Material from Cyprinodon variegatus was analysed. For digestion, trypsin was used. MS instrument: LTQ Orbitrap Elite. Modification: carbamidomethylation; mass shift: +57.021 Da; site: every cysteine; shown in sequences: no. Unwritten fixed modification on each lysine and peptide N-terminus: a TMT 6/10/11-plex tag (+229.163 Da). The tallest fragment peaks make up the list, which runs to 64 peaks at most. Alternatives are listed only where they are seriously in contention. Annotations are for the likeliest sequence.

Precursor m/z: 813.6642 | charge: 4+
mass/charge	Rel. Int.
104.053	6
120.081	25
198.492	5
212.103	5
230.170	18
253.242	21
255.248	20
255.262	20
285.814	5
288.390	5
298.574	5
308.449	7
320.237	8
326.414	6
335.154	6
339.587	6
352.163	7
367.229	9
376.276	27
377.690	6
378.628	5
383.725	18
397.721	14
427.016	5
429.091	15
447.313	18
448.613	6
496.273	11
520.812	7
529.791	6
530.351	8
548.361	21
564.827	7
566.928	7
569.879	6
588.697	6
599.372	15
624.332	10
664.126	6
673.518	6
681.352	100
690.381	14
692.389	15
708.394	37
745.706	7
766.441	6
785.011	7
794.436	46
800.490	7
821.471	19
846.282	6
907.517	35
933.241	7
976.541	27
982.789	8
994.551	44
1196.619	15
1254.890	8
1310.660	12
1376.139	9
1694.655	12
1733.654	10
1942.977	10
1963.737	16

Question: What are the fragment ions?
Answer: 376.28: y(1)+; 447.31: y(2)+; 548.36: y(3)+; 708.39: y(4)+; 821.47: y(5)+; 367.23: b(1)+; 496.27: b(2)+; 624.33: b(4)+; 681.35: b(5)+; 794.44: b(6)+; 397.72: b(6)++; 907.52: b(7)+; 994.55: b(8)+; 1196.62: b(10)+; 1310.66: b(11)+; 530.35: y(3)-H2O+; 690.38: y(4)-H2O+; 976.54: b(8)-H2O+; 766.44: a(6)+; 212.10: internal-PN; 104.05: immonium M; 120.08: immonium F; 230.17: tag ion

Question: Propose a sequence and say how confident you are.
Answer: HEGAGILSMANAGPNTNGSQFFICTAK
Estimated confidence: secure, 99%

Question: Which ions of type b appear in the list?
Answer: b1, b2, b4, b5, b6, b7, b8, b10 and b11.

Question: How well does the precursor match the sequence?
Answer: With a calculated m/z of 813.6640, the error comes to +0.2 ppm.

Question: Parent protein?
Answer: Peptidyl-prolyl cis-trans isomerase (A0A3Q2CMC8), residues 92 to 118; it is shared, with other genes numbering 1.

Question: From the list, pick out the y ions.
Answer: y1, y2, y3, y4 and y5.